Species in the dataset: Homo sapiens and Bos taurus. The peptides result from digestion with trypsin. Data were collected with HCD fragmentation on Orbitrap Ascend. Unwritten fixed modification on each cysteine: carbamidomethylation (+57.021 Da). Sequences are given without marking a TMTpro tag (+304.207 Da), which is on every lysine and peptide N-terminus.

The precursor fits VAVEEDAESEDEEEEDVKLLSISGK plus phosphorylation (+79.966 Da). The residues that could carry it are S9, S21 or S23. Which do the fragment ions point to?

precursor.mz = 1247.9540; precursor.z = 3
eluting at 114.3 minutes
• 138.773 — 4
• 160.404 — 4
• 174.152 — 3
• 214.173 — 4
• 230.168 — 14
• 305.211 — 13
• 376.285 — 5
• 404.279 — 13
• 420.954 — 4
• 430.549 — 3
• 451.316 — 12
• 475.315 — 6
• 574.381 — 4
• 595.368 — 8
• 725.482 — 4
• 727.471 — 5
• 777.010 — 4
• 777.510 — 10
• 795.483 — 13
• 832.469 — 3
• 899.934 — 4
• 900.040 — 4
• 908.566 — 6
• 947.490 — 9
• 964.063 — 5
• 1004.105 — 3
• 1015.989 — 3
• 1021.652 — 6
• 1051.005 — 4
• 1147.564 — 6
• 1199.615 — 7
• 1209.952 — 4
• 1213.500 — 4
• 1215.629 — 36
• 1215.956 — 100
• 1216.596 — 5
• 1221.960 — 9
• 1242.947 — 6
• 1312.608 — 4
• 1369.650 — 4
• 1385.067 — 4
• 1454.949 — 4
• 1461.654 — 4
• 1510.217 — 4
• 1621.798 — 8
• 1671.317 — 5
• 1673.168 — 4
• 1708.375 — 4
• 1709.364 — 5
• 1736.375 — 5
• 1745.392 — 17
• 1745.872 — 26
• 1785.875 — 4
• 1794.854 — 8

Placement on S9 fits y5 at 795.483, y6 at 908.566 and y7 at 1021.652; placement on S21 does not. With the modification on S9 there is a fit to y3 at 595.368, y5 at 795.483 and y7 at 1021.652; with it on S23 there is not. With the modification at S9, the peptide reads VAVEEDAES(ph)EDEEEEDVKLLSISGK.

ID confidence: confident
Explained peaks:
305.211 intact tag
376.285 a1
404.279 b1
451.316 y1
475.315 b2
574.381 b3
595.368 y3
727.471 y8++
777.010 y9++
795.483 y5
832.469 b5
908.566 y6
947.490 b6
1021.652 y7
1147.564 b8
1216.596 b9-H3PO4